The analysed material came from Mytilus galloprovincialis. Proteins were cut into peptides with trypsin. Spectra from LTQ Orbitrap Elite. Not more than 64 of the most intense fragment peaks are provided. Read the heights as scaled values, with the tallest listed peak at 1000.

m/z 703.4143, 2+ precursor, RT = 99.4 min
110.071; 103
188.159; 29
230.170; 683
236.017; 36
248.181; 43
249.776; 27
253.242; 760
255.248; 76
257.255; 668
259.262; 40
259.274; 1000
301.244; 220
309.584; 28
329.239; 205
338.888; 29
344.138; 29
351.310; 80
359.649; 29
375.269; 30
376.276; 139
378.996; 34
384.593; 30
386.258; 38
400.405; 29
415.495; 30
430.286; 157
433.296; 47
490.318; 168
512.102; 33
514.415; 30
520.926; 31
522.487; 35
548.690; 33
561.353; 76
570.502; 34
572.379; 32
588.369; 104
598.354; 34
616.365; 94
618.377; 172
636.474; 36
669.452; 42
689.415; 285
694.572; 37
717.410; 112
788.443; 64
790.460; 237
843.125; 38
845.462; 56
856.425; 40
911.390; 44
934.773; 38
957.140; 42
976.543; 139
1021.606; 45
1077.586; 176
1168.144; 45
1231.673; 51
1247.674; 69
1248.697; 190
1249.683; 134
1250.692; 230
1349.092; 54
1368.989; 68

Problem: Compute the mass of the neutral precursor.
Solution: The value is 1404.814 Da, the product of (m/z − 1.00728) and 2.

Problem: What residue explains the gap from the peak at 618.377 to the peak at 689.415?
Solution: Observed 71.038, residue mass 71.037, matched to alanine (A).

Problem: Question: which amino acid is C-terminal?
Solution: Lysine, i.e. K.

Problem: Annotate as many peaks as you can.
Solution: 376.276 (y1), 433.296 (y2), 490.318 (y3), 561.353 (y4), 618.377 (y5), 689.415 (y6), 790.460 (y7), 976.543 (y8), 1077.586 (y9), 329.239 (b1), 430.286 (b2), 616.365 (b3), 717.410 (b4), 788.443 (b5), 598.354 (b3-H2O), 301.244 (a1), 588.369 (a3), 230.170 (cleaved tag)

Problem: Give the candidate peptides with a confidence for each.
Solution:
  (tmt)-VTWTAGAGGK(tmt) - almost certain

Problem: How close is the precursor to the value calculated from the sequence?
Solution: Theory gives m/z 703.4138; the error is then +0.7 ppm.